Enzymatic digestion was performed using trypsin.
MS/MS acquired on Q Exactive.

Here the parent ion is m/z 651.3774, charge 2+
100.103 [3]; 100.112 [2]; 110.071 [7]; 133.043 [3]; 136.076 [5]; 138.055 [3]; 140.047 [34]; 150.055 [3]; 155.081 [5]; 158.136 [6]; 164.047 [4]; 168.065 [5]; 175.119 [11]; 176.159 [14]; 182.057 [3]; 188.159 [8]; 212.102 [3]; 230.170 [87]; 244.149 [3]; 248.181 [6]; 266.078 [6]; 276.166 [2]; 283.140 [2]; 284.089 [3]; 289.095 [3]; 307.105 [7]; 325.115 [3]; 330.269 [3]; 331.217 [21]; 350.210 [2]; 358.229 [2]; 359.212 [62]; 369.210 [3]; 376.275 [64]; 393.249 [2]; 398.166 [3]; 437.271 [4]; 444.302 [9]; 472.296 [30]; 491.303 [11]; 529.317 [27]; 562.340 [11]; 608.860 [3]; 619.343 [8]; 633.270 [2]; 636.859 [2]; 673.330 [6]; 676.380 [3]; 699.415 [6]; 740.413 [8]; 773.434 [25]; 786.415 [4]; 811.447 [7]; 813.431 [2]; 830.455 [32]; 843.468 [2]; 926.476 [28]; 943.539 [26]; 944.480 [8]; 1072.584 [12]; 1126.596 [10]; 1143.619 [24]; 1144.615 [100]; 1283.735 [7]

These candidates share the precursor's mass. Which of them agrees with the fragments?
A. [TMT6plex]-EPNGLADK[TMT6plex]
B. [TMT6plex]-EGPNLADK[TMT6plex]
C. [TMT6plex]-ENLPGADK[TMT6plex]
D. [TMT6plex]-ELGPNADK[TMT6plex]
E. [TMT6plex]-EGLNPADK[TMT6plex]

It is D, [TMT6plex]-ELGPNADK[TMT6plex].

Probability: 99%
What each peak is:
376.275: y1
491.303: y2
562.340: y3
676.380: y4
773.434: y5
830.455: y6
943.539: y7
359.212: b1
472.296: b2
529.317: b3
740.413: b5
811.447: b6
926.476: b7
813.431: y6-17
331.217: a1
444.302: a2
155.081: internal GP
212.102: internal PN
283.140: internal PNA
398.166: internal PNAD
230.170: tag ion